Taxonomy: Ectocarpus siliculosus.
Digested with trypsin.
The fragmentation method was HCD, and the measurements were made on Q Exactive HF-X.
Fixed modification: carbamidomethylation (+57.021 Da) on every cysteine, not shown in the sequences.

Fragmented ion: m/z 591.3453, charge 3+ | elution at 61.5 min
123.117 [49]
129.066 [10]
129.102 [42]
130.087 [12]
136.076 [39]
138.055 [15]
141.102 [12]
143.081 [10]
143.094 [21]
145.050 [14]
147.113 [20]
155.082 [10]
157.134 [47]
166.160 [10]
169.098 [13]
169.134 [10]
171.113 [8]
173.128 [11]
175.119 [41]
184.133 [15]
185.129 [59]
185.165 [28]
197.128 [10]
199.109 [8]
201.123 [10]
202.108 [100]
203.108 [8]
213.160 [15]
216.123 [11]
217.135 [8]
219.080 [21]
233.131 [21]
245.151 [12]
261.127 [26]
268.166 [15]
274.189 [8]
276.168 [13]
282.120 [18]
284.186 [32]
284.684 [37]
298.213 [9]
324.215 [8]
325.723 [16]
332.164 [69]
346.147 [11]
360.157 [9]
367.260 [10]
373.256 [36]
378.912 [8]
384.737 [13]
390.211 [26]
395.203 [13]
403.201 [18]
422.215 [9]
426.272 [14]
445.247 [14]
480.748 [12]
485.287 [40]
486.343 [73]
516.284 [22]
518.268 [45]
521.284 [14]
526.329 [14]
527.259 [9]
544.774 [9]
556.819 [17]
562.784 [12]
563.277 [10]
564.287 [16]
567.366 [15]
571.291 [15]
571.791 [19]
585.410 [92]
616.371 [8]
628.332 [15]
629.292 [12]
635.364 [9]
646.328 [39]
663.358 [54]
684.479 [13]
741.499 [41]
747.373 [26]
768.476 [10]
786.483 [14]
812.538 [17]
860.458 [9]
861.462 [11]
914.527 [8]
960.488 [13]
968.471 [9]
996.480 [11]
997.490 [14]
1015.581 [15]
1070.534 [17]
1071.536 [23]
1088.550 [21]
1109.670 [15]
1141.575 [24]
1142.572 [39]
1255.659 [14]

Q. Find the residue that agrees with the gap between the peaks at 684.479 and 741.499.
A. Observed difference: 57.020. Matching residue: glycine (G). Residue mass: 57.021.

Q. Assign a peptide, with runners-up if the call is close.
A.
* AAGNIHVPAEAGVVIVVR (very high)

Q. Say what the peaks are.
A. b2 143.081; y1 175.119; internal VPA 268.166; y2 274.189; y3 373.256; internal GNIH 422.215; b10^2 480.748; y4 486.343; b12^2 544.774; b6 564.287; y5 585.410; a7 635.364; b7-NH3 646.328; b7 663.358; y6 684.479; y7 741.499; y8 812.538; b10 960.488; b12-H2O 1070.534; b12 1088.550; y11 1109.670

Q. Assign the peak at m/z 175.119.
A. The peak at m/z 175.119 is y1: the last residue (R), charge 1+.

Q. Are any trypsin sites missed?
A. None present.

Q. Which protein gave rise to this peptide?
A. 60S ribosomal protein L7 (Esi_0103_0025, D8LCF0), residues 76 to 93.

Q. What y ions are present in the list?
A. y1, y2, y3, y4, y5, y6, y7, y8 and y11.